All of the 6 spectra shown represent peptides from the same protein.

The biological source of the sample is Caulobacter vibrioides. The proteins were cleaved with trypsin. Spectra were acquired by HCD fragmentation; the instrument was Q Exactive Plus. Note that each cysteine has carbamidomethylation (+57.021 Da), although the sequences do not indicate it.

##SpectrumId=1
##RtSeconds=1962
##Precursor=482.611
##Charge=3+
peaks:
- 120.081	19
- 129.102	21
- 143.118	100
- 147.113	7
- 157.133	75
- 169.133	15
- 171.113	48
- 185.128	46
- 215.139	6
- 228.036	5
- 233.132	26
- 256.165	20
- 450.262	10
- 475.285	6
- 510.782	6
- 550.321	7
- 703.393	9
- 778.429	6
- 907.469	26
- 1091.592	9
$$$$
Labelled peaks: y1 +K 147.113 | y5 550.321 | y7 +DI 778.429 | y8 +E 907.469 | y9^2+ +I 510.782 | y10 +A 1091.592 | b2 +AV 171.113 | y1-18 129.102 | a2 143.118 | AI-28 internal 157.133 | AI internal 185.128 | AIA internal 256.165
Candidate: AVAIAIEDIKTSSK
Est. probability: 99%

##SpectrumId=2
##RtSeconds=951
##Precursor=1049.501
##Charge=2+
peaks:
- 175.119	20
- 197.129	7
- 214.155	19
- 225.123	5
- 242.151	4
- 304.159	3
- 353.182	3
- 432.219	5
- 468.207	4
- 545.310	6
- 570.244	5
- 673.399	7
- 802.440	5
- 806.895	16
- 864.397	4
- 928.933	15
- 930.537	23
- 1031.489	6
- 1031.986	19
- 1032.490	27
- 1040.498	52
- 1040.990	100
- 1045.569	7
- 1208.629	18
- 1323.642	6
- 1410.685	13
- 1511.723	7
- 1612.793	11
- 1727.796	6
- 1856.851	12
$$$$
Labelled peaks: y1 +R 175.119 | y2 +E 304.159 | y3 +Q 432.219 | y4 +L 545.310 | y5 +K 673.399 | y6 +E 802.440 | y7 +K 930.537 | y8 +D 1045.569 | y9 +Y 1208.629 | y10 +D 1323.642 | y11 +S 1410.685 | y12 +T 1511.723 | y13 +T 1612.793 | y13^2+ 806.895 | y14 +D 1727.796 | y14^2+ 864.397 | y15 +E 1856.851 | y15^2+ 928.933 | b2 +QI 242.151 | b2-17 225.123 | b3-18 353.182 | b4-18 468.207 | b5-17 570.244 | a2 214.155 | parent-18^2+ 1040.498 | parent-17^2+ 1040.990
Candidate: QIEDTTSDYDKEKLQER
Est. probability: 99%

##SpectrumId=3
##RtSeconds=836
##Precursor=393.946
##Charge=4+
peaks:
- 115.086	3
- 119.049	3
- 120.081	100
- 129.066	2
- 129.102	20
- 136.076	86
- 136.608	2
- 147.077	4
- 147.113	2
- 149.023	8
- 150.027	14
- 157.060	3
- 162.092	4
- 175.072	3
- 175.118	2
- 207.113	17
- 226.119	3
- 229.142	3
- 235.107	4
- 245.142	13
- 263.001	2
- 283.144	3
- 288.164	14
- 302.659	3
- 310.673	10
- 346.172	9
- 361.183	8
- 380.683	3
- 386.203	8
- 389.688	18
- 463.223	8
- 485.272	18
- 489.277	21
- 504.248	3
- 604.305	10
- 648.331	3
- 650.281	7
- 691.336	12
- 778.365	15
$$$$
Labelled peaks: y1 +K 147.113 | y4 +ARD 489.277 | y4^2+ 245.142 | y5 +D 604.305 | y5^2+ 302.659 | y6 +S 691.336 | y6^2+ 346.172 | y7 +S 778.365 | y7^2+ 389.688 | y8^2+ +F 463.223 | b4 386.203 | b5 +V 485.272 | b6 +Y 648.331 | y1-18 129.102 | y7-18^2+ 380.683 | a2 115.086 | SS-28 internal 147.077 | SS-18 internal 157.060 | SS internal 175.072 | FS-28 internal 207.113 | FS internal 235.107 | immonium F 120.081 | immonium Y 136.076
Candidate: AAKDVYFSSDARDK
Est. probability: 99%

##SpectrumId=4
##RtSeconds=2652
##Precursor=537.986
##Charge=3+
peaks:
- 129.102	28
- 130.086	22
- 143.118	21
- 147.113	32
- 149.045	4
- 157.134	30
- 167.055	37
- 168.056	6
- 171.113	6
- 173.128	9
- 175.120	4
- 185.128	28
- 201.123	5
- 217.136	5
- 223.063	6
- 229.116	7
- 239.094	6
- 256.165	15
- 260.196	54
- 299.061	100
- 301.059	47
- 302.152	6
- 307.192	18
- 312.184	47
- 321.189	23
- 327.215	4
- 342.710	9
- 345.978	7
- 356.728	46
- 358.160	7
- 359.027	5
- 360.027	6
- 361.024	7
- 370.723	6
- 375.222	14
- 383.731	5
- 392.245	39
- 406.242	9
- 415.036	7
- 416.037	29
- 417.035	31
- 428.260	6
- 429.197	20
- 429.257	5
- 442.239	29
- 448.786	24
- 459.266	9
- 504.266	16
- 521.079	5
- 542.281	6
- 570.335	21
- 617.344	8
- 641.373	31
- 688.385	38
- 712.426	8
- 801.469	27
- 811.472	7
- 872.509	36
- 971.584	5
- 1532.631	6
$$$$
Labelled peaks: y1 +K 147.113 | y2 +I 260.196 | y3 +D 375.222 | y4 +E 504.266 | y5 +I 617.344 | y6 +A 688.385 | y7 +I 801.469 | y8 +A 872.509 | y9 +V 971.584 | b3 +RGI 327.215 | b4 +D 442.239 | b5 +K 570.335 | b6 +A 641.373 | b6^2+ 321.189 | b7^2+ +V 370.723 | b8 +A 811.472 | b8^2+ 406.242 | y1-18 129.102 | y1-17 130.086 | b6-18^2+ 312.184 | AIA internal 256.165 | IED internal 358.160 | AIED internal 429.197
Candidate: RGIDKAVAIAIEDIK
Est. probability: 99%

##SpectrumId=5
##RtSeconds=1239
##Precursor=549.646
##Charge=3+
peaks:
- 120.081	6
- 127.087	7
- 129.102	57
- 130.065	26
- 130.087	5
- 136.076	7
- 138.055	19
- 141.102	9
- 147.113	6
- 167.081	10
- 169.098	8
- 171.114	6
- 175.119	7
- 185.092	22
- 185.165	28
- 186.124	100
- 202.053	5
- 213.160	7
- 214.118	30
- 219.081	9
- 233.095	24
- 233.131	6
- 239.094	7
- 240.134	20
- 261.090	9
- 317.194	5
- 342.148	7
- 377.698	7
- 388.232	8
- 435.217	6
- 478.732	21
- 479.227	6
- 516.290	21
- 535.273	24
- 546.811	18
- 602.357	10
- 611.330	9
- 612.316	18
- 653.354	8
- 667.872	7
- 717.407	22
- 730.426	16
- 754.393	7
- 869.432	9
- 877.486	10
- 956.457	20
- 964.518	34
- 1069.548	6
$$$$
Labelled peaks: y1 +K 147.113 | y5 602.357 | y8 +FGA 877.486 | y9 +S 964.518 | y10^2+ +K 546.811 | y11^2+ +E 611.330 | y12^2+ +I 667.872 | y13^2+ +V 717.407 | b2 +NV 214.118 | y1-18 129.102 | y1-17 130.087 | a2 186.124 | immonium F 120.081
Candidate: NVVIEKSFGAPRTTK
Est. probability: 99%
Likely also present: EM(ox)VAMLSDTHQAAAR/3 at m/z 549.59, with y1 175.119 | y3 317.194 | y4 388.232 | y5 516.290 | y7 754.393 | y9 956.457

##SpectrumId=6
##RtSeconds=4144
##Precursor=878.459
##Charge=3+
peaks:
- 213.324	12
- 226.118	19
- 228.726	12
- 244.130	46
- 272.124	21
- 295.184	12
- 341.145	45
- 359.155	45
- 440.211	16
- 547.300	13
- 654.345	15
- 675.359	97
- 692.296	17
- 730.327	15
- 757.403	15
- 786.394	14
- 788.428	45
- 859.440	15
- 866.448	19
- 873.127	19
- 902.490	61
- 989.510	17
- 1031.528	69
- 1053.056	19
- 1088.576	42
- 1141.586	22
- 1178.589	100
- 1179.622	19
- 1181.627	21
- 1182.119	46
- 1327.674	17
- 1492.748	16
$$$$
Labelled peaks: y4 547.300 | y6 +GA 675.359 | y8 +NL 902.490 | y9 +E 1031.528 | y10 +F 1178.589 | y13 +ADK 1492.748 | y18^2+ 1053.056 | y19^2+ +A 1088.576 | y21^2+ +SV 1181.627 | b3 +DGV 272.124 | b4 +S 359.155 | b8 786.394 | b13 1327.674 | b16^2+ +KFE 866.448 | y15-17^2+ 859.440 | b4-18 341.145 | b5-18 440.211 | a3 244.130 | y21^2+ isotope 1182.119
Candidate: DGVSVAKEIELADKFENLGAQMIR
Est. probability: 99%

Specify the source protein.
Chaperonin GroEL (groEL, B8H163).

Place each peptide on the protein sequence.
AAKDVYFSSDARDK (2-15), NVVIEKSFGAPRTTK (37-51), DGVSVAKEIELADKFENLGAQMIR (52-75), RGIDKAVAIAIEDIK (118-132), AVAIAIEDIKTSSK (123-136), QIEDTTSDYDKEKLQER (352-368).

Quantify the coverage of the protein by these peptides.
89 of 547 residues; coverage 16%.